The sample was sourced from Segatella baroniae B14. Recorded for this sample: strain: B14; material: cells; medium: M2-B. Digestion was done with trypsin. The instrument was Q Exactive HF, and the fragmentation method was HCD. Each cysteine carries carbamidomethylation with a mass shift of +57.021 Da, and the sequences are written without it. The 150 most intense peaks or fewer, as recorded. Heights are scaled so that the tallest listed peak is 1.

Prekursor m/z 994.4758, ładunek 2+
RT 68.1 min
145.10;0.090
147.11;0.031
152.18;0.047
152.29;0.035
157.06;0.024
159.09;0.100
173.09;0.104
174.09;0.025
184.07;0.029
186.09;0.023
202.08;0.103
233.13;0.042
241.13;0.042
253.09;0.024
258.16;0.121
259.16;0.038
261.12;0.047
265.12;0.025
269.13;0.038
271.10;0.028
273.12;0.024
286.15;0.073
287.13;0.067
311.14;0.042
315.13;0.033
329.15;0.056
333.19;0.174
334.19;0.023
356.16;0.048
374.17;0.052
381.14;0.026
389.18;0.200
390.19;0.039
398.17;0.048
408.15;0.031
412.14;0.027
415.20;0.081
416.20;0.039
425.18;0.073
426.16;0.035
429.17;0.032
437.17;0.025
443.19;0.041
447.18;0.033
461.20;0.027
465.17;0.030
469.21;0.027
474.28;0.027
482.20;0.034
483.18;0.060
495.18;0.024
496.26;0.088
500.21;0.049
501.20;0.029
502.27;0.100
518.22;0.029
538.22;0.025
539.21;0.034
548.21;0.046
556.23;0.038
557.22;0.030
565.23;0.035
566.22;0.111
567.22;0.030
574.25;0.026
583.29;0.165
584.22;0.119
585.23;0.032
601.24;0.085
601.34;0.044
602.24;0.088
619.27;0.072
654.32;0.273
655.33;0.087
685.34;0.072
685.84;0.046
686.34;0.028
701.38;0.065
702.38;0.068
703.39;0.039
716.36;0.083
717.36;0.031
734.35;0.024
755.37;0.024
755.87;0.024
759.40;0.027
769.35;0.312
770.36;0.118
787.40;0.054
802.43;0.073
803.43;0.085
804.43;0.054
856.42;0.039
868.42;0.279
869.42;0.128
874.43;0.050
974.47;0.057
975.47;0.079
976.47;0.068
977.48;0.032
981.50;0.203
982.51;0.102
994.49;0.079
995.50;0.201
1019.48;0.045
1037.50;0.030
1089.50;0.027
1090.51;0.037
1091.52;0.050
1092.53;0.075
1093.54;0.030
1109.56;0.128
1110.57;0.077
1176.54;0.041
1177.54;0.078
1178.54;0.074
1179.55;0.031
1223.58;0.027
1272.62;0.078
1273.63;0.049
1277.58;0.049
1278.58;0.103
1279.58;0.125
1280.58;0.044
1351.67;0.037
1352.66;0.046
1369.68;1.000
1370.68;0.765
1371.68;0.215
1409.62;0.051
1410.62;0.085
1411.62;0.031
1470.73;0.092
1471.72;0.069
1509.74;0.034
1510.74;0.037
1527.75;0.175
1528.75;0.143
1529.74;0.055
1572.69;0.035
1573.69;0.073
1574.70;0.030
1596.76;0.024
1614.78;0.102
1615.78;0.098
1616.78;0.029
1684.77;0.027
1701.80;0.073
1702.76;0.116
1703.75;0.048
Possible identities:
1. TANSSGTPYQIVDASYWK	near certain
Intensity explained: 63%; Protein: Outer membrane protein (PBR_0732, D8DT53); Protein positions: 1019-1036; Neutral mass: 1986.937 Da; Stretches of unproven order: T1-A2
Peak labels: 147.11: y1, 333.19: y2, 496.26: y3, 583.29: y4, 654.32: y5, 769.35: y6, 868.42: y7, 981.50: y8, 1109.56: y9, 1272.62: y10, 1369.68: y11, 685.34: y11++, 1470.73: y12, 1527.75: y13, 1614.78: y14, 1701.80: y15, 173.09: b2, 287.13: b3, 374.17: b4, 461.20: b5, 518.22: b6, 619.27: b7, 1092.53: y9-NH3, 1351.67: y11-H2O, 1352.66: y11-NH3, 1509.74: y13-H2O, 755.37: y13-H2O++, 1596.76: y14-H2O, 1684.77: y15-NH3, 269.13: b3-H2O, 356.16: b4-H2O, 443.19: b5-H2O, 500.21: b6-H2O, 501.20: b6-NH3, 602.24: b7-NH3, 145.10: a2, 174.09: NS-CO internal, 184.07: NS-H2O internal, 186.09: AN internal, 202.08: NS internal, 233.13: PY-CO internal, 261.12: PY internal, 273.12: ANS internal, 389.18: PYQ internal, 502.27: PYQI internal, 716.36: PYQIVD internal, 159.09: imm W, 334.19: y2 iso1, 390.19: PYQ internal iso1, 655.33: y5 iso1, 685.84: y11++ iso1, 686.34: y11++ iso2, 717.36: PYQIVD internal iso1, 755.87: y13-H2O++ iso1, 770.36: y6 iso1, 869.42: y7 iso1, 982.51: y8 iso1, 1093.54: y9-NH3 iso1, 1110.57: y9 iso1, 1273.63: y10 iso1, 1370.68: y11 iso1, 1371.68: y11 iso2, 1471.72: y12 iso1, 1510.74: y13-H2O iso1, 1528.75: y13 iso1, 1529.74: y13 iso2, 1615.78: y14 iso1, 1616.78: y14 iso2
Further peaks fit a co-eluting peptide: WVEYMTSDGDTPMANLR (2+), giving 286.15: b2, 415.20: b3, 701.38: y6, 802.43: y7, 974.47: y9, 1089.50: y10, 1176.54: y11, 1277.58: y12